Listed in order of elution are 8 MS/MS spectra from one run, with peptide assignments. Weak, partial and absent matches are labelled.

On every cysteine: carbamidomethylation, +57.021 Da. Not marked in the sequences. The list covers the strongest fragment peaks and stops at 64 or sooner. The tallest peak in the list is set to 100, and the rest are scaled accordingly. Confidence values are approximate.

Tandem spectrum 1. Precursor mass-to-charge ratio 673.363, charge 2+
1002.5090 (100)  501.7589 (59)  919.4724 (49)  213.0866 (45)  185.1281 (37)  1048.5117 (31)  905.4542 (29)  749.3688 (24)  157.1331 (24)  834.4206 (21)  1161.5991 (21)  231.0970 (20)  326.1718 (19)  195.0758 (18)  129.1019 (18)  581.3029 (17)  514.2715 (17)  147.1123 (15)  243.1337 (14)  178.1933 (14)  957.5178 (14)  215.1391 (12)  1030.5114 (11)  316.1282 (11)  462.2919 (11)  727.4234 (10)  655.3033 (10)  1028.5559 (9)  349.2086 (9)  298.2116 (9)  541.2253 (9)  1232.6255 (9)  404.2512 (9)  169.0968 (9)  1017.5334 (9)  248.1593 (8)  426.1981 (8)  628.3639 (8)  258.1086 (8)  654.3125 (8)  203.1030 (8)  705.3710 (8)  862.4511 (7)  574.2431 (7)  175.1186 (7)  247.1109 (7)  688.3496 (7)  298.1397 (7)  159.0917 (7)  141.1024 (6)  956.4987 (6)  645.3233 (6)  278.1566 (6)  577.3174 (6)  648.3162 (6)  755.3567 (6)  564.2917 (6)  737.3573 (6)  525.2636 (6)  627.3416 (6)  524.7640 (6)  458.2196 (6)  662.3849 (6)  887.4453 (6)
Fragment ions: 919.4724 y8 | 185.1281 b2 | 1048.5117 y9 | 749.3688 y6 | 157.1331 a2 | 1161.5991 y10 | 129.1019 y1-H2O | 581.3029 y10 2+ | 147.1123 y1 | 1030.5114 y9-H2O | 298.2116 b3 | 1232.6255 y11 | 404.2512 y3 | 862.4511 y7 | 648.3162 y5 | 525.2636 y9 2+ isotope | 524.7640 y9 2+
First choice: LALEGLTEDKEK (confidence 99%)
Chemical formula: C58H100N14O22 | Share of listed intensity explained: 32% | Protein match: Golgin subfamily B member 1 (GOLGB1, Q14789) | Position in protein: 1574-1585 | Precursor neutral mass: 1344.711 Da
Likely co-fragmented peptide: ETLPAEQDLTTK [z=2] - 231.0970 b2 | 248.1593 y2 | 349.2086 y3 | 462.2919 y4 | 577.3174 y5 | 834.4206 y7 | 905.4542 y8 | 1002.5090 y9

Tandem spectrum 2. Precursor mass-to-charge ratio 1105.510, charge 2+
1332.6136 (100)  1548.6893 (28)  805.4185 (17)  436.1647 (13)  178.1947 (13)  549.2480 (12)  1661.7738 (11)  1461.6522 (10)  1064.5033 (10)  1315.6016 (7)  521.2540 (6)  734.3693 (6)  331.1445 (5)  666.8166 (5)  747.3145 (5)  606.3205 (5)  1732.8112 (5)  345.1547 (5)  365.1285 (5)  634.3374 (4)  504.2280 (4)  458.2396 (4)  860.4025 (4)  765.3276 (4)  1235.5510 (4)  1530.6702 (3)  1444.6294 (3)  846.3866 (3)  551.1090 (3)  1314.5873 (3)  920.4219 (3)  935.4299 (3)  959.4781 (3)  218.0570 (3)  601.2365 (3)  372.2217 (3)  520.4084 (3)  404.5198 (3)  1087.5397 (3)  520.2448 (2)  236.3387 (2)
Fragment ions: 1332.6136 y15 | 1548.6893 y17 | 805.4185 y9 | 436.1647 internal GCFA | 549.2480 b5 | 1661.7738 y18 | 1461.6522 y16 | 1064.5033 y12 | 1315.6016 y15-NH3 | 521.2540 a5 | 734.3693 y8 | 331.1445 b3 | 666.8166 y15 2+ | 606.3205 y6 | 1732.8112 y19 | 365.1285 internal GCF | 860.4025 b8-H2O | 1235.5510 y14 | 1530.6702 y17-H2O | 1444.6294 y16-NH3 | 1314.5873 y15-H2O
First choice: IGCFALSEPGNGSDAGAASTTAR (confidence 99%)
Chemical formula: C90H144N28O35S | Share of listed intensity explained: 78% | Protein match: Short-chain specific acyl-CoA dehydrogenase, mitochondrial (ACADS, P16219) | Position in protein: 149-171 | Precursor neutral mass: 2209.005 Da

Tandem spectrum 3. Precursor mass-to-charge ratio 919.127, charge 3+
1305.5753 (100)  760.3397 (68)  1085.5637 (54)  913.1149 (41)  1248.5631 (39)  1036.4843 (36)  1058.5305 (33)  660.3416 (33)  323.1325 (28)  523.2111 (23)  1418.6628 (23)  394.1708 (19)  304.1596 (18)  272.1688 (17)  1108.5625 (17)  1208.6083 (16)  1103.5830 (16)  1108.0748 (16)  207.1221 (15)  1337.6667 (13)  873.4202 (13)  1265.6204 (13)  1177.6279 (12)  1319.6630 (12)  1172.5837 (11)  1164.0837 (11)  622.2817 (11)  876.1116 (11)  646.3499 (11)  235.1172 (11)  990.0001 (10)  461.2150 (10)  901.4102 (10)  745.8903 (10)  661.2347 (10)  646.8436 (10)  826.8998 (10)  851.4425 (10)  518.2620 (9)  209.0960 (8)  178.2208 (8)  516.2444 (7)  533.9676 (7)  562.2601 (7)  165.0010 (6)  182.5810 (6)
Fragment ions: 1305.5753 y11 | 760.3397 y6 | 1085.5637 b10-H2O | 913.1149 precursor-H2O 3+ | 1248.5631 y10 | 1036.4843 y8 | 1058.5305 y18 2+ | 660.3416 b12-H2O 2+ | 323.1325 b3-H2O | 523.2111 b5-H2O | 1418.6628 y12 | 394.1708 b4-H2O | 304.1596 y2 | 1103.5830 b10 | 1108.0748 y19 2+ | 207.1221 internal PH-CO | 1337.6667 b12 | 873.4202 y7 | 1319.6630 b12-H2O | 1172.5837 y20 2+ | 1164.0837 y20-NH3 2+ | 622.2817 b6-H2O | 235.1172 internal PH | 990.0001 b18-NH3 2+ | 745.8903 b14-NH3 2+ | 826.8998 y14 2+ | 851.4425 b16-H2O 2+
First choice: EPNAEVPRPIPHIGPDYIPTEEER (confidence 90%)
Chemical formula: C122H187N33O40 | Share of listed intensity explained: 78% | Protein match: OCIA domain-containing protein 1 (OCIAD1, Q9NX40) | Position in protein: 9-32 | Precursor neutral mass: 2754.359 Da

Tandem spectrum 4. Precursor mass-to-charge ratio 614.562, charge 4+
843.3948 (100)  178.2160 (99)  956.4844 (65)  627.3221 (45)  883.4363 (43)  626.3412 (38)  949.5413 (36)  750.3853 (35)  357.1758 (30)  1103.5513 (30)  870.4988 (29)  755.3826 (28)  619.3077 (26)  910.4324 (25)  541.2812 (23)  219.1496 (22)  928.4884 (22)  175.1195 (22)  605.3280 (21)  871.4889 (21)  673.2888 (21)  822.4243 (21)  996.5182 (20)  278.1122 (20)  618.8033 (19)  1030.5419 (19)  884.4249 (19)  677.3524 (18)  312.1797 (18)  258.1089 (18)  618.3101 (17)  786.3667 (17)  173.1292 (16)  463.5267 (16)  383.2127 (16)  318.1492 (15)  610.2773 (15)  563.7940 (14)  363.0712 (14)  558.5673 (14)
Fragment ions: 843.3948 b8 | 956.4844 b9 | 627.3221 y11 2+ | 883.4363 y8 | 626.3412 y6 | 750.3853 y13 2+ | 357.1758 internal VQE | 1103.5513 b10 | 755.3826 y7 | 619.3077 y11-NH3 2+ isotope | 928.4884 a9 | 175.1195 y1 | 673.2888 b6 | 996.5182 y9 | 618.8033 y11-NH3 2+ | 312.1797 y2 | 258.1089 internal QE | 618.3101 y11-H2O 2+ | 786.3667 b7 | 383.2127 y3
First choice: SENRGELGIFVQEIQEGSVAHR (confidence 99%)
Chemical formula: C104H167N33O36 | Share of listed intensity explained: 57% | Protein match: Multiple PDZ domain protein (MPDZ, O75970) | Position in protein: 157-178 | Precursor neutral mass: 2454.219 Da

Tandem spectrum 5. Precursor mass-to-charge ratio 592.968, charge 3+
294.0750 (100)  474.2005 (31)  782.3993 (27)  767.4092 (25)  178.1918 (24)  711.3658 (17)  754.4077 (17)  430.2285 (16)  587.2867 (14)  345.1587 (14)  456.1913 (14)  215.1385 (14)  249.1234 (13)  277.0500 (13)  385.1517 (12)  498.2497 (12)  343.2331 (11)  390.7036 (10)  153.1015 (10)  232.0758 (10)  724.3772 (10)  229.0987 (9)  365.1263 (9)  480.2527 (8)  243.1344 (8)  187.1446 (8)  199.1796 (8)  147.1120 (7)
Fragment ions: 782.3993 b6 | 767.4092 y7 | 711.3658 b5 | 754.4077 a6 | 587.2867 b9 2+ | 498.2497 y9 2+ | 343.2331 y3 | 147.1120 y1
First choice: FRYPFAPMYGGFPVK (confidence 90%)
Chemical formula: C89H121N19O18S | Share of listed intensity explained: 28% | Protein match: DGAT1/2-independent enzyme synthesizing storage lipids (TMEM68, Q96MH6) | Position in protein: 259-273 | Precursor neutral mass: 1775.882 Da

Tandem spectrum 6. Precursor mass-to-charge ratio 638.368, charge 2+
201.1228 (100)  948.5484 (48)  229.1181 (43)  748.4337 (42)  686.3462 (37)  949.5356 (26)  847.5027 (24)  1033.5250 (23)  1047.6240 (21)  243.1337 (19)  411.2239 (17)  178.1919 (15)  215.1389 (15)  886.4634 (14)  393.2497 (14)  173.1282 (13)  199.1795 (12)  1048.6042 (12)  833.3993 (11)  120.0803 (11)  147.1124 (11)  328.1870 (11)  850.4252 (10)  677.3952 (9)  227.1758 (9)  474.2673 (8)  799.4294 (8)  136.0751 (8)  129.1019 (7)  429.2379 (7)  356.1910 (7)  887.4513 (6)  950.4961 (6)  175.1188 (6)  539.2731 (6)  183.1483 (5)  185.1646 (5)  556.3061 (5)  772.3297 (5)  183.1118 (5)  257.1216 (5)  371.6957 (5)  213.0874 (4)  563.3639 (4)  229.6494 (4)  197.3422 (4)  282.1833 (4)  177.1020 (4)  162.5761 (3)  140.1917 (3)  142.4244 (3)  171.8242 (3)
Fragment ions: 201.1228 a2 | 948.5484 y9 | 229.1181 b2 | 748.4337 y7 | 847.5027 y8 | 1047.6240 y10 | 411.2239 b4-H2O | 393.2497 y3 | 120.0803 imm(F) | 147.1124 y1 | 328.1870 b3 | 677.3952 y6 | 129.1019 y1-H2O | 429.2379 b4 | 356.1910 internal VANA
First choice: DIVTVANAVFVK (confidence 99%)
Chemical formula: C59H98N14O17 | Share of listed intensity explained: 53% | Protein match: Glia-derived nexin (SERPINE2, P07093) | Position in protein: 106-117 | Precursor neutral mass: 1274.721 Da

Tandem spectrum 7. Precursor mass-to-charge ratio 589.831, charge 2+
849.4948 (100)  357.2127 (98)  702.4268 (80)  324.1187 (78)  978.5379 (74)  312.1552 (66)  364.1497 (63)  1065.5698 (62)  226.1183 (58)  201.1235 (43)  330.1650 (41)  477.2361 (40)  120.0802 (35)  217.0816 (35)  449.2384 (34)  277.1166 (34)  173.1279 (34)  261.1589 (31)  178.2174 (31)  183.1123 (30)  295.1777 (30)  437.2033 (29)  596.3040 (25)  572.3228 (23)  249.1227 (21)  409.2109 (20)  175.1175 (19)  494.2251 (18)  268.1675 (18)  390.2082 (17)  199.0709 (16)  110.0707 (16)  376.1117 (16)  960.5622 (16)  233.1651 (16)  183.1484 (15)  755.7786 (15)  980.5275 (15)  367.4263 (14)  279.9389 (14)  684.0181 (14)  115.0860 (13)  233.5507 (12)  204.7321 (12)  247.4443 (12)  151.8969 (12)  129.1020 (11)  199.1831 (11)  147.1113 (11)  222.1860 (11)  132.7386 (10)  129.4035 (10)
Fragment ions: 849.4948 y7 | 702.4268 y6 | 978.5379 y8 | 312.1552 b3-H2O | 364.1497 internal SEF | 1065.5698 y9 | 201.1235 b2 | 330.1650 b3 | 477.2361 b4 | 120.0802 imm(F) | 217.0816 internal SE | 449.2384 a4 | 277.1166 internal EF | 173.1279 a2 | 261.1589 internal FI | 183.1123 b2-H2O | 295.1777 y5 2+ | 572.3228 y5-NH3 | 249.1227 internal EF-CO | 175.1175 y1 | 199.0709 internal SE-H2O | 233.1651 internal FI-CO
First choice: LSEFIPAVFR (confidence 99%)
Chemical formula: C57H87N13O14 | Share of listed intensity explained: 59% | Protein match: WASH complex subunit 5 (WASHC5, Q12768) | Position in protein: 32-41 | Precursor neutral mass: 1177.647 Da

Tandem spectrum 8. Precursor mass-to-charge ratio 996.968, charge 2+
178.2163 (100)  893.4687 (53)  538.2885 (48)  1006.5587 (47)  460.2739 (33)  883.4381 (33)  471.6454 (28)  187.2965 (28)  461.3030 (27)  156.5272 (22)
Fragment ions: 893.4687 y7 | 1006.5587 y8
First choice: (-17.03)-QMDTNNDGKLSLEEFIR (confidence 60%)
Precursor neutral mass: 1991.921 Da

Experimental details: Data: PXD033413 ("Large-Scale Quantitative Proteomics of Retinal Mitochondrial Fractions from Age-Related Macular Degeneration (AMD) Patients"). The sample analysed here came from Homo sapiens. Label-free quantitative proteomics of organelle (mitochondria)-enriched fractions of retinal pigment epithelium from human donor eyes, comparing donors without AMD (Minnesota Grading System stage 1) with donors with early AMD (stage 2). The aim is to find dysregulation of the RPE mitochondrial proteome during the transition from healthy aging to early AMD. Sample conditions: material: retinal pigment epithelium, organelle-enriched fraction; clinical group: no AMD (Minnesota Grading System stage 1). Digested with trypsin. The spectra were recorded on Orbitrap Fusion Lumos.